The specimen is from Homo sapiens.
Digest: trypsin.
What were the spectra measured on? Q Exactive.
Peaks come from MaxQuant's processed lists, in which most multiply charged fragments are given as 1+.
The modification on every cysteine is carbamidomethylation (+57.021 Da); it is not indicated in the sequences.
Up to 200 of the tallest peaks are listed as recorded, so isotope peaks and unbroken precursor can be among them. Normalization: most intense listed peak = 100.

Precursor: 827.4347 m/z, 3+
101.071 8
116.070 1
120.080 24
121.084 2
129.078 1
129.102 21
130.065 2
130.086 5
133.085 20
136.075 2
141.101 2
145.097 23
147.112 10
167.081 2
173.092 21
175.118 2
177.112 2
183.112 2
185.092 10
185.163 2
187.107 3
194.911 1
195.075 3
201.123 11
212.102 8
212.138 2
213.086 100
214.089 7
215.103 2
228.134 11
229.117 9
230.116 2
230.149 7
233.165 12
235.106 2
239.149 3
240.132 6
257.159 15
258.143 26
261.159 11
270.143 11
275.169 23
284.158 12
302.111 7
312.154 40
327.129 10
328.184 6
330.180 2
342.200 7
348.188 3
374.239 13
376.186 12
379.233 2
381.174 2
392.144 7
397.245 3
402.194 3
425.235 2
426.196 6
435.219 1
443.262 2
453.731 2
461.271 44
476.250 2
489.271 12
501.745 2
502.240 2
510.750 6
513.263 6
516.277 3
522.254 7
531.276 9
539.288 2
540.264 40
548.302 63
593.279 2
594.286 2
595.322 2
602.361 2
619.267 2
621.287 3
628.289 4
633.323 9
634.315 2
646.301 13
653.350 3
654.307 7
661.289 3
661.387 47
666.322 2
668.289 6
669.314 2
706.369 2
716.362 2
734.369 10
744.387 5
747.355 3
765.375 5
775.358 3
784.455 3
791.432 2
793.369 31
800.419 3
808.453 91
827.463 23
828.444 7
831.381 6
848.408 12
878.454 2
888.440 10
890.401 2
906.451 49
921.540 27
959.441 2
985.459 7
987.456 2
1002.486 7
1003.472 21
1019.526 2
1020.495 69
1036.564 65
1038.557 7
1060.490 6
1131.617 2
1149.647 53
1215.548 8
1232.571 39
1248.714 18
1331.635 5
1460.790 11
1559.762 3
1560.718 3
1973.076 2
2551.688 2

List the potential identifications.
TATKEDFLNPDVLDIFISSVQK (prob. 0.99)

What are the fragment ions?
- 101.071: imm(Q)
- 120.080: imm(F)
- 121.084: imm(F) isotope
- 129.102: y1-H2O+
- 130.086: y1-NH3+
- 145.097: a2+
- 147.112: y1+
- 173.092: b2+
- 183.112: int(IS-H2O)
- 185.092: int(PD-CO)
- 187.107: int(SV)
- 201.123: int(IS)
- 212.102: int(NP)
- 212.138: int(TK-H2O)
- 213.086: int(PD)
- 214.089: int(PD) isotope
- 215.103: int(DV)
- 228.134: int(LN)
- 229.117: int(LD)
- 230.149: int(TK)
- 233.165: int(FL-CO)
- 257.159: y2-H2O+
- 258.143: y2-NH3+
- 261.159: int(FL)
- 275.169: y2+
- 312.154: int(PDV)
- 327.129: int(NPD)
- 328.184: int(DVL)
- 330.180: int(FIS-H2O)
- 342.200: int(LDI)
- 348.188: int(FIS)
- 374.239: y3+
- 376.186: int(DFL)
- 392.144: int(EDF)
- 402.194: int(SSVQ)
- 425.235: int(PDVL)
- 426.196: int(NPDV)
- 435.219: int(FISS)
- 443.262: y4-H2O+
- 453.731: b8++
- 461.271: y4+
- 489.271: int(LDIF)
- 501.745: b9-H2O++
- 502.240: b9-NH3++
- 510.750: b9++
- 513.263: b5-H2O+
- 531.276: b5+
- 540.264: int(PDVLD)
- 548.302: y5+
- 628.289: b6-H2O+
- 646.301: b6+
- 653.350: int(PDVLDI)
- 661.387: y6+
- 666.322: b12++
- 765.375: a7+
- 775.358: b7-H2O+
- 791.432: y7-NH3+
- 793.369: b7+
- 808.453: y7+
- 878.454: a8+
- 888.440: b8-H2O+
- 906.451: b8+
- 921.540: y8+
- 1002.486: b9-H2O+
- 1003.472: b9-NH3+
- 1019.526: y9-NH3+
- 1020.495: b9+
- 1036.564: y9+
- 1149.647: y10+
- 1215.548: b11-NH3+
- 1232.571: b11+
- 1248.714: y11+
- 1331.635: b12+
- 1460.790: y13+
- 1559.762: b14+

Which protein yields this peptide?
Heparanase (HPSE, Q9Y251), residues 304 to 325.

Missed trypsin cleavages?
1; cleavage was missed after K4.

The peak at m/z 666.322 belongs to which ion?
m/z 666.322 is labelled b12++, which refers to the first 12 residues (TATKEDFLNPDV), charge 2+.